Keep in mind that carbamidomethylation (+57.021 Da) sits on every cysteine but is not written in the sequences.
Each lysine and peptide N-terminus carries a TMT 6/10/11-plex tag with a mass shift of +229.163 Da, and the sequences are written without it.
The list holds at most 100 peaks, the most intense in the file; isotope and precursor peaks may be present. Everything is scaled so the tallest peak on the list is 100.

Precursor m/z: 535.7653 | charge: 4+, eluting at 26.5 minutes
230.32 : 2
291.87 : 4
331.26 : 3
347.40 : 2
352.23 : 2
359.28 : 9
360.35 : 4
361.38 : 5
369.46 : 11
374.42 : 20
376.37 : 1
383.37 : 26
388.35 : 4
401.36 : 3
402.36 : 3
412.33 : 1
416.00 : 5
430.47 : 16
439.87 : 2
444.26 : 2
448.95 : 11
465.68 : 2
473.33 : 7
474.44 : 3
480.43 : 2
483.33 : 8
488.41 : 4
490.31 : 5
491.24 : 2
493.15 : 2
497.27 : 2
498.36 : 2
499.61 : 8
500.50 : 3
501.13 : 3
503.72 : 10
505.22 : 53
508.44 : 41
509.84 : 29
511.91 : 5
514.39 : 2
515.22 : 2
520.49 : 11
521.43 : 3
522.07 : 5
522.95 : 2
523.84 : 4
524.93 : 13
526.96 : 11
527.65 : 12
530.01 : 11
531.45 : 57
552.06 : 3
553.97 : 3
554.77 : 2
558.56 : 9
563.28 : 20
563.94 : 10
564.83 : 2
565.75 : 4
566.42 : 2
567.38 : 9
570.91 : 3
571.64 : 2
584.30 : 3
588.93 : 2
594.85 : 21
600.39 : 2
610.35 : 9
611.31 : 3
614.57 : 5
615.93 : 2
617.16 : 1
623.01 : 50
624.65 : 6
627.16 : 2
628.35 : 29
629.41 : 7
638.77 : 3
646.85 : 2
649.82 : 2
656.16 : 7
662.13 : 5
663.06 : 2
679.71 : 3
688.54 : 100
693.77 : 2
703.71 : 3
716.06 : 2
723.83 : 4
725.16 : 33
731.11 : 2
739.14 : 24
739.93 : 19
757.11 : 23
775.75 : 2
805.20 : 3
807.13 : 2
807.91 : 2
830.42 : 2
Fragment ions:
359.28,y3
488.41,y4
508.44,y8^2
623.01,y10^2
688.54,y11^2
757.11,y12^2
505.22,y12^3
331.26,b1
430.47,b2
628.35,b4
383.37,b5^2
448.95,b6^2
563.28,b8^2
594.85,b13^3
610.35,b4-18
402.36,a2
531.45,precursor-18^4
611.31,b4-18+i
629.41,b4+i
Peptide: TVPTHMNDQNREEPSR
Certainty: almost certain, 99%
Could also be: none in contention
Monoisotopic mass: 2139.0330 Da; Mass error: -0.4 ppm; From protein: Alpha-1,2-mannosyltransferase ALG9 (Alg9, Q8VDI9); Residues: 511-526; Order not shown by the fragments: P3-T4, N7-D8, Q9-E12, P14-R16

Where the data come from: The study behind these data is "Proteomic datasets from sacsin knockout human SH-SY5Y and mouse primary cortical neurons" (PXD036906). Source organism: Mus musculus. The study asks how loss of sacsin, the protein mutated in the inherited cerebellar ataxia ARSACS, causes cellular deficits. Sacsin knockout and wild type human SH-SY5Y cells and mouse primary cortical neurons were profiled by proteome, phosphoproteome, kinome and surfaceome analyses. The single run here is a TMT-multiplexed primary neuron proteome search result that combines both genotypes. Digestion protease: trypsin. Note that fragmentation was by CID. The fragment scans are low resolution (about ±0.5 m/z).